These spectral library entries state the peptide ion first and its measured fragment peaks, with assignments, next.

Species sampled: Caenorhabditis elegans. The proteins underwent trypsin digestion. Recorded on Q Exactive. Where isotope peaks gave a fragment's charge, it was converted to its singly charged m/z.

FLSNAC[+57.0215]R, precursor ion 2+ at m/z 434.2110
147.113 7
157.061 2
158.092 3 y_1-NH3
173.091 1
173.129 5 int LS-CO
175.119 11 y_1
183.113 2 int LS-H2O
187.144 1
201.124 1 int LS
202.083 2 int SN
210.951 3
233.165 44 a_2
234.146 1
261.160 7 b_2
273.119 1 int SNA
288.202 2
318.122 4 y_2-NH3
335.149 2 y_2
341.218 1
366.202 2
389.159 1 y_3-NH3
389.250 1
406.186 4 y_3
514.298 4
520.229 10 y_4
549.281 3
590.235 4 y_5-NH3
607.262 100 y_5
617.244 3
666.326 2
688.353 4
702.335 3 y_6-H2O
720.346 16 y_6
779.353 2
803.380 23
966.442 3
1081.472 9
Est. probability: 0.99